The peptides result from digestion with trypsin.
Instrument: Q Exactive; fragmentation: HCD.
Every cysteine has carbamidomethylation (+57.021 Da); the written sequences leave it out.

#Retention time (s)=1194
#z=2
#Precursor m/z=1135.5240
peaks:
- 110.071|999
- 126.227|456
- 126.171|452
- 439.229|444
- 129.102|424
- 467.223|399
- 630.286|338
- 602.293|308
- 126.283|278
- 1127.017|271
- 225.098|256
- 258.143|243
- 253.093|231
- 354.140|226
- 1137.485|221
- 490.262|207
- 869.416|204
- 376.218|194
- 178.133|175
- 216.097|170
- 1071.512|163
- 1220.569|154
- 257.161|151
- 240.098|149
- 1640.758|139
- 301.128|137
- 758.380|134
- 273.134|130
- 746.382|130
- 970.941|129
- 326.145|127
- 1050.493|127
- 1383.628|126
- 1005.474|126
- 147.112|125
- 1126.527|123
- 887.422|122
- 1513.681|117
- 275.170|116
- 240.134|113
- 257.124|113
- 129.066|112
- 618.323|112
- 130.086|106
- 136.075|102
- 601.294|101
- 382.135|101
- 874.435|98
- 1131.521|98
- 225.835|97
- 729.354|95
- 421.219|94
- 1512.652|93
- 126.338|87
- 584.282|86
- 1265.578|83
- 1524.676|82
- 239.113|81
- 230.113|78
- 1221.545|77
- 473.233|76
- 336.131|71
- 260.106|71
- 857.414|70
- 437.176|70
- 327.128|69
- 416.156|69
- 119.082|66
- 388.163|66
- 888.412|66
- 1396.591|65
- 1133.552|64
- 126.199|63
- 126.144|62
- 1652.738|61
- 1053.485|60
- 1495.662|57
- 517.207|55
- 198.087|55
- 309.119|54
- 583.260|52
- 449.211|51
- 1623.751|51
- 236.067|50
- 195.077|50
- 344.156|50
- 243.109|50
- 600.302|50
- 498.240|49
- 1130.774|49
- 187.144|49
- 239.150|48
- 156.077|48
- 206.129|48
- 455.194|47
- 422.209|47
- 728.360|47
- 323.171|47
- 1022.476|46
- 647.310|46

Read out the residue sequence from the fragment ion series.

Precursor m/z 1135.5240, charge 2+, neutral mass 2269.033 Da.

We read the y series from the C-terminus, starting from water plus a proton (19.018):
y1 147.112: +128.094 = K
y2 275.170: +128.058 = Q
y3 376.218: +101.048 = T
y4 490.262: +114.044 = N
y5 618.323: +128.061 = Q
y6 746.382: +128.059 = Q
y7 874.435: +128.053 = Q
y8 1005.474: +131.039 = M
y10 1220.569: +215.095 = a gap that could be N + T, or Q + S
y11 1383.628: +163.059 = Y
y13 1640.758: +257.130 = a gap that could be A + W, or E + K, or R + T
Going from the last y ion to the whole peptide (MH+): 629.28 = an unread stretch

Reading from the N-terminal end, the b series starts at a proton (1.007):
b? 467.223: +466.216 = an unread stretch
b? 630.286: +163.063 = Y
b? 758.380: +128.094 = K
b? 887.422: +129.042 = E
b? 1050.493: +163.071 = Y
b? 1265.578: +215.085 = a gap that could be N + T, or Q + S
b? 1524.676: +259.098 = a gap that could be C(+57.02) + V, or M + Q
b? 1652.738: +128.062 = Q

Sequence with mass gaps: [466.216 Da]YKEY[215.085 Da]MQQQNTQK.

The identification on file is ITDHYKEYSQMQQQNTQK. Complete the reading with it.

- ITDH: calculated 466.218, observed 466.216
- SQ: calculated 215.091, observed 215.085
Total: 2269.043 Da calculated, 2269.033 Da from the precursor.

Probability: 99%
Fragment annotation: 110.071 [Imm-H] | 129.102 [y1-H2O] | 130.086 [y1-NH3] | 136.075 [Imm-Y] | 147.112 [y1] | 187.144 [a2] | 198.087 [int SQ-H2O] | 216.097 [int SQ] | 225.098 [int DH-CO] | 230.113 [int TQ] | 243.109 [int QN] | 253.093 [int DH] | 257.124 [int QQ] | 257.161 [y2-H2O] | 258.143 [y2-NH3] | 260.106 [int QM] | 273.134 [int HY-CO] | 275.170 [y2] | 301.128 [int HY] | 326.145 [int QNT-H2O] | 336.131 [int TDH-H2O] | 344.156 [int QNT] | 354.140 [int TDH] | 376.218 [y3] | 388.163 [int QMQ] | 416.156 [int DHY] | 439.229 [a4] | 449.211 [b4-H2O] | 467.223 [b4] | 473.233 [y4-NH3] | 490.262 [y4] | 600.302 [y5-H2O] | 601.294 [y5-NH3] | 602.293 [a5] | 618.323 [y5] | 630.286 [b5] | 728.360 [y6-H2O] | 729.354 [y6-NH3] | 746.382 [y6] | 758.380 [b6] | 857.414 [y7-NH3] | 869.416 [b7-H2O] | 874.435 [y7] | 887.422 [b7] | 970.941 [y15 2+] | 1005.474 [y8] | 1050.493 [b8] | 1126.527 [p-H2O 2+] | 1127.017 [p-NH3 2+] | 1220.569 [y10] | 1265.578 [b10] | 1383.628 [y11] | 1524.676 [b12] | 1623.751 [y13-NH3] | 1640.758 [y13] | 1652.738 [b13]